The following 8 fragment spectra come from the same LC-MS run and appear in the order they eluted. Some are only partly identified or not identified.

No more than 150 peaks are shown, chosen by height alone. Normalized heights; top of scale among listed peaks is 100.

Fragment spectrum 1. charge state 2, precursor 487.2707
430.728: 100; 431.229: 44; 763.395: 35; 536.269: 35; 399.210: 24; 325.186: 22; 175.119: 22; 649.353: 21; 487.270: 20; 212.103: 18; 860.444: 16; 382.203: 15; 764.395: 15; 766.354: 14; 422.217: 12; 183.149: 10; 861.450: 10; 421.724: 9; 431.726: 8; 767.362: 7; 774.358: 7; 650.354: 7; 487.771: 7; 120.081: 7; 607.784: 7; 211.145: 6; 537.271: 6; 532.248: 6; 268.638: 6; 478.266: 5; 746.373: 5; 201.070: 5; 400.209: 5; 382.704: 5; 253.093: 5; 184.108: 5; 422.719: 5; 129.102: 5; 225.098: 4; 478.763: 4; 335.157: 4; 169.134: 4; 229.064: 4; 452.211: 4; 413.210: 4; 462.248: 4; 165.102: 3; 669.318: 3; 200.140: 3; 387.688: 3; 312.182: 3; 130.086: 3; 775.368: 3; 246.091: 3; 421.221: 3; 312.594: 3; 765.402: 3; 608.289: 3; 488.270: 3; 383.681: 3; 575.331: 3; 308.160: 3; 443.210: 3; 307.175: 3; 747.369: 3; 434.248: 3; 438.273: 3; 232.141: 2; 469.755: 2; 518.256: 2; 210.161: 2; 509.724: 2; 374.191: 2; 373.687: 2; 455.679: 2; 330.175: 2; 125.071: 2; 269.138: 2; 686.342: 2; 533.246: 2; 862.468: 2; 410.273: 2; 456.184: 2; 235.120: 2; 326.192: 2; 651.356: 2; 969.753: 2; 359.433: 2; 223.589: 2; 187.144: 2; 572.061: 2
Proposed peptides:
  IPINHHSR (confidence 0.45)
Ions assigned:
y7++ 430.73
y7++ isotope 431.23
y6 763.40
y4 536.27
y3 399.21
int(PIN) 325.19
y1 175.12
p++ 487.27
y7 860.44
y6++ 382.20
y6 isotope 764.40
y7-NH3++ 422.22
a2 183.15
y7 isotope 861.45
y7-H2O++ 421.72
p++ isotope 487.77
b2 211.15
y4 isotope 537.27
y4++ 268.64
p-H2O++ 478.27
y6-NH3 746.37
y6++ isotope 382.70
y7-NH3++ isotope 422.72
int(HS) 225.10
int(PINH) 462.25
y6 2nd isotope 765.40
p++ 2nd isotope 488.27
b5 575.33
b4 438.27
y4-H2O 518.26
y6-NH3++ 373.69
y4++ isotope 269.14
int(PINHHS) 686.34
a4 410.27
int(PIN) isotope 326.19

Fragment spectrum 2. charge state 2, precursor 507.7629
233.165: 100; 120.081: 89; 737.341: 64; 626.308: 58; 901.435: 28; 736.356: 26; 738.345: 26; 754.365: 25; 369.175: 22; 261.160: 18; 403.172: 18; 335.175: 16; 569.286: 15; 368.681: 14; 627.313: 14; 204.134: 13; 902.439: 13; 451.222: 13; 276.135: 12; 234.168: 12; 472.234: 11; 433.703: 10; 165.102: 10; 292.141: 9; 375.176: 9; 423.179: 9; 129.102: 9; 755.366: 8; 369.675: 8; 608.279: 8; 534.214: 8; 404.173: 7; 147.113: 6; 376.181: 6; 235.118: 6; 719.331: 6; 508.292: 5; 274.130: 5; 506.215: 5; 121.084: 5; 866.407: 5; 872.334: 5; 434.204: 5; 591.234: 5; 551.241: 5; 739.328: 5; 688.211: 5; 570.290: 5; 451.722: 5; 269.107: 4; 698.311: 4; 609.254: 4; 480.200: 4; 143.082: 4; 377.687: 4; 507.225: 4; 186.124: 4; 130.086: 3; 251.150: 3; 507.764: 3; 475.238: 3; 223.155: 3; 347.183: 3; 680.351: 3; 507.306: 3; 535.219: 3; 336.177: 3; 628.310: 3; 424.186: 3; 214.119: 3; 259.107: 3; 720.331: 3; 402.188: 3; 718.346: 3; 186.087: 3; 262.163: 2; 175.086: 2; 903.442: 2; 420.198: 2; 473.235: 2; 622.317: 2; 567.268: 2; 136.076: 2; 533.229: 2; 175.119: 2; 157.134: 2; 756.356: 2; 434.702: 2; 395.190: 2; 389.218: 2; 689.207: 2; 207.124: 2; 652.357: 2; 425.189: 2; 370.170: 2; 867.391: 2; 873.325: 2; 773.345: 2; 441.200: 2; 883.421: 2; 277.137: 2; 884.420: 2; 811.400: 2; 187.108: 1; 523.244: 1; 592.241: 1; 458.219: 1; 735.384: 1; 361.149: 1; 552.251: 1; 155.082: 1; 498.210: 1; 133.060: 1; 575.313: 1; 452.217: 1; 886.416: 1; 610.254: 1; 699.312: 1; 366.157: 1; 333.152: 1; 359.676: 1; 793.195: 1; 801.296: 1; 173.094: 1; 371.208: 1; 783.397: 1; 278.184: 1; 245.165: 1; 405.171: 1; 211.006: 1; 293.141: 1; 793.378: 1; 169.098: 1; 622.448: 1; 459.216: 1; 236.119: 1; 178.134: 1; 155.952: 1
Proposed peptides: no peptide assigned

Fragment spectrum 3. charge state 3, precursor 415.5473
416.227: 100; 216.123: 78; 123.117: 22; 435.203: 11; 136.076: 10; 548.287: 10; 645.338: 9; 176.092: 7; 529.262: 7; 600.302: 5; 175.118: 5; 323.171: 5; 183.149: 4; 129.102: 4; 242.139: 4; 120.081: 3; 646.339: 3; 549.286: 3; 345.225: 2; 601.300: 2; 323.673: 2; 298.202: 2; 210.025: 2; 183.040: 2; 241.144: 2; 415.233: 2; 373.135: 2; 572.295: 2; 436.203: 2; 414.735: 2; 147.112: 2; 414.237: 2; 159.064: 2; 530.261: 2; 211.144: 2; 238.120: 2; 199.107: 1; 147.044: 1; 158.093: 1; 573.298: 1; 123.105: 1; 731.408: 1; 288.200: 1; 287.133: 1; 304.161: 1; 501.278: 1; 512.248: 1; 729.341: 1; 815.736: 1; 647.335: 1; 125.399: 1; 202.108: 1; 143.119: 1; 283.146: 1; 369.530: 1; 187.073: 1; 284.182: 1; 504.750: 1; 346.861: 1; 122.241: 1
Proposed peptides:
  KVADDAPLMER (confidence 0.99)
Calculated monoisotopic mass: 1243.6231 Da | Bonds covered: 6 of 10
Ions assigned:
y3 435.20
y4 548.29
y5 645.34
b5 529.26
b6 600.30
y1 175.12
y5++ 323.17
y5 isotope 646.34
y4 isotope 549.29
y5++ isotope 323.67
int(ADDA) 373.14
y3 isotope 436.20
b5 isotope 530.26
b2-NH3 211.14
b4-NH3++ 199.11
y1-NH3 158.09
y2-NH3 287.13
y2 304.16

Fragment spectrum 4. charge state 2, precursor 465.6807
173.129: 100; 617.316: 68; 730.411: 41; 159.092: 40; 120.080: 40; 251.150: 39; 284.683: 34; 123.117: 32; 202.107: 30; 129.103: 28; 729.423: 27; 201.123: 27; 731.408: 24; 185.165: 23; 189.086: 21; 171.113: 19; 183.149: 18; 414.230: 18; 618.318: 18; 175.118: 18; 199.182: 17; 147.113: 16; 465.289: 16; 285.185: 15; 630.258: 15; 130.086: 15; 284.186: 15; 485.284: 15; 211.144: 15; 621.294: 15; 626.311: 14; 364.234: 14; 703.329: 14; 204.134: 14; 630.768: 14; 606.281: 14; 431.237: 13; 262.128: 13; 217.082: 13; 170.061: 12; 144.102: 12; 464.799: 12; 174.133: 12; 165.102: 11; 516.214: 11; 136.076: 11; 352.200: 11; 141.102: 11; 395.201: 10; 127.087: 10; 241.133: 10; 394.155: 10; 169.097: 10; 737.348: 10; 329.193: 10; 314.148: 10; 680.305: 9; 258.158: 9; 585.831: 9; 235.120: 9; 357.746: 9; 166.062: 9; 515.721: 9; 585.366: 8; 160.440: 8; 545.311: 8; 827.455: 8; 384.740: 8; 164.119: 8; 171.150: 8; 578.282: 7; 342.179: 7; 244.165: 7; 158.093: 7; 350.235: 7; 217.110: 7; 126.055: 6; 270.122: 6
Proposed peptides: no reliable match

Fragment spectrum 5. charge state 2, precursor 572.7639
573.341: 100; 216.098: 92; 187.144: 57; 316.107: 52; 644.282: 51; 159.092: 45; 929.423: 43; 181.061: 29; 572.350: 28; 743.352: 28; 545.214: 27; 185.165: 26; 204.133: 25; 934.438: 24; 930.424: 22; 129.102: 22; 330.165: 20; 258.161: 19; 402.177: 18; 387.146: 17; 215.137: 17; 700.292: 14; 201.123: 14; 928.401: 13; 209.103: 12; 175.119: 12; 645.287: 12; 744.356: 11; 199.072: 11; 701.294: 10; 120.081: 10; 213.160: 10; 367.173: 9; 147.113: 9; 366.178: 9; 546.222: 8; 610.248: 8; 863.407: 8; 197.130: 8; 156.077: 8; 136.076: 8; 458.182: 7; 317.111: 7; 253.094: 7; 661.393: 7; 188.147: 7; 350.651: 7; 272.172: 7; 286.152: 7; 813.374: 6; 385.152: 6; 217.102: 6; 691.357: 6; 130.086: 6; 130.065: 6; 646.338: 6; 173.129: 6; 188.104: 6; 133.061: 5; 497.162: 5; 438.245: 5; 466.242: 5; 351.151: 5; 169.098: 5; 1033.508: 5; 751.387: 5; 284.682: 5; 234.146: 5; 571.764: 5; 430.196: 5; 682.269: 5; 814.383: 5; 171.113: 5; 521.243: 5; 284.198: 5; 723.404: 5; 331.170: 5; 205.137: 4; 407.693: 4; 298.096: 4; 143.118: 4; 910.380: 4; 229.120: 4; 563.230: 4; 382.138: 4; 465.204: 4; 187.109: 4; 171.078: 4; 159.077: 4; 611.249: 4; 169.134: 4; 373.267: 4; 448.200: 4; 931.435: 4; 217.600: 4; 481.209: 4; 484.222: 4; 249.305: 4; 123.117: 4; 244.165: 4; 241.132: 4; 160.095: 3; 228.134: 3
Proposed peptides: not identified

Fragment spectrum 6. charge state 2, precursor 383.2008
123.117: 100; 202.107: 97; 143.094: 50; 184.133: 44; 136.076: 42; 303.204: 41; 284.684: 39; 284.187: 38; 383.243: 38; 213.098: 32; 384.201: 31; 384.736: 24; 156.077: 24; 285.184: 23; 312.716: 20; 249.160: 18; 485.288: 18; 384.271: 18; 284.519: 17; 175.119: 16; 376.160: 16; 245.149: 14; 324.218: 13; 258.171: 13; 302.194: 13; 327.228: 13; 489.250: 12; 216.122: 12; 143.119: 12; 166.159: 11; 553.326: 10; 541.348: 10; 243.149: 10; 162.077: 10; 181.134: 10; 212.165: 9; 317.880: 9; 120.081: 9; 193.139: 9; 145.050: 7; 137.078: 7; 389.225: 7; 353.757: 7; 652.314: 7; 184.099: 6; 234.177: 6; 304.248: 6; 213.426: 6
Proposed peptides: unassigned

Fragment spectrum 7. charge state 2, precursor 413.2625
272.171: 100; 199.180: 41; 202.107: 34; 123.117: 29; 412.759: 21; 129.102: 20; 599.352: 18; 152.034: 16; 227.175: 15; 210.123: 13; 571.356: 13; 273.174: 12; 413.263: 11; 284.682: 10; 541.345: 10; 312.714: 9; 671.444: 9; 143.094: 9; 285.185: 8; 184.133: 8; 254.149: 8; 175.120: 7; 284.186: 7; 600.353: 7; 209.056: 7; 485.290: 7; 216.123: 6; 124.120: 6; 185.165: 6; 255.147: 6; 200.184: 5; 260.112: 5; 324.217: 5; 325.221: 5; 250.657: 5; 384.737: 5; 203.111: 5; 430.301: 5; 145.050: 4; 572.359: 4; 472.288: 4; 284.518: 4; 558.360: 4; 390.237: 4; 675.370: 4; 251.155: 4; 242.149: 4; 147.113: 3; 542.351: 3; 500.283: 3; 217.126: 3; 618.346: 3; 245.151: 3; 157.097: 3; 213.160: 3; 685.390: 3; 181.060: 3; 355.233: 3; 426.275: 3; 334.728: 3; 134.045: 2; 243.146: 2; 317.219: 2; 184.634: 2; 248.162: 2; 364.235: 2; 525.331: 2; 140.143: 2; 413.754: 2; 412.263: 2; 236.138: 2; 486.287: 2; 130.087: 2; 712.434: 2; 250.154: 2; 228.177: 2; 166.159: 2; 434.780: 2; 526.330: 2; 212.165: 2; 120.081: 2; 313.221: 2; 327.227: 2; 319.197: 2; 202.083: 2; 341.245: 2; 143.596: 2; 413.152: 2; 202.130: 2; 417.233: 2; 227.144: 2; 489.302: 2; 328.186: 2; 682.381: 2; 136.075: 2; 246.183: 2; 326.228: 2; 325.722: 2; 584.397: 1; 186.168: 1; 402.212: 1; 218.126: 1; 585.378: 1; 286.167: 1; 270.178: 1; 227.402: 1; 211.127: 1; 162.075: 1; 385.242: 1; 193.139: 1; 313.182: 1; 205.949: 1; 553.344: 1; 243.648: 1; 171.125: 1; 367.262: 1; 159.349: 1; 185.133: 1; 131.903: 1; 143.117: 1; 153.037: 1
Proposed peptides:
  LIVIDPR (confidence 0.70)
Ions assigned:
y2 272.17
a2 199.18
y5 599.35
b2 227.18
y2 isotope 273.17
p++ 413.26
y1 175.12
y5 isotope 600.35
y2-NH3 255.15
a2 isotope 200.18
y4 500.28
y6 712.43
b2 isotope 228.18
int(VID) 328.19

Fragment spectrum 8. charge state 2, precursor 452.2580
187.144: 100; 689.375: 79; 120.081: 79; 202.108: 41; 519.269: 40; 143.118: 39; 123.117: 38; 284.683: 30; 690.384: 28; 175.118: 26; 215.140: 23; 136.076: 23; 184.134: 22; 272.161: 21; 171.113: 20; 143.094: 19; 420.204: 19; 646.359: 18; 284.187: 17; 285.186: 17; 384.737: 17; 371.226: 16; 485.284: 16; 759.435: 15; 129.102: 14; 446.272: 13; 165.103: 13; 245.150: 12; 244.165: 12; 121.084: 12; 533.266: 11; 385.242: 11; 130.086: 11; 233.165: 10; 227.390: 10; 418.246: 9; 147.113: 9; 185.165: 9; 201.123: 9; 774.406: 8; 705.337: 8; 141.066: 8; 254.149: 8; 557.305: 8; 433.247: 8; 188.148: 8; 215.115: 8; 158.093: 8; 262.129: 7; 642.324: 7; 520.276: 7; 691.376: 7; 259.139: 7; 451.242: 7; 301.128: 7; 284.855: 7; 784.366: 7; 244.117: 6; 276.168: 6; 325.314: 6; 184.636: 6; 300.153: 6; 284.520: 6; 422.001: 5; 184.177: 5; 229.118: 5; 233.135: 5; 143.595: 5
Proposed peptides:
  TLGIVGMGR (confidence 0.80)
Ions assigned:
a2 187.14
y7 689.38
y5 519.27
y7 isotope 690.38
y1 175.12
b2 215.14
b3 272.16
y4 420.20
a3 244.17
b3-H2O 254.15
a2 isotope 188.15
y2-NH3 215.12
y1-NH3 158.09
y5 isotope 520.28

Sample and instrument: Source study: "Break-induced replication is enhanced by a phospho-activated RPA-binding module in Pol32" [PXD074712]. Organisms in this study: Escherichia coli and Saccharomyces cerevisiae. The study asks whether the Pol32 subunit of DNA polymerase delta contains a phosphorylation-regulated RPA-binding module that promotes break-induced replication. Recombinant Trx-Pol32 RBM fusion protein, expressed in E. coli, was phosphorylated in vitro by different TAP-tagged yeast kinases. Phosphorylation sites were then mapped by mass spectrometry. Experimental condition: material: recombinant Trx-Pol32 RBM (aa 248-264) fusion protein expressed in E. coli; treatment: in vitro kinase reaction with TAP-tagged Cdc7. Proteins were cut into peptides with trypsin. Instrument used: Orbitrap Exploris 480. Fragmentation used: HCD.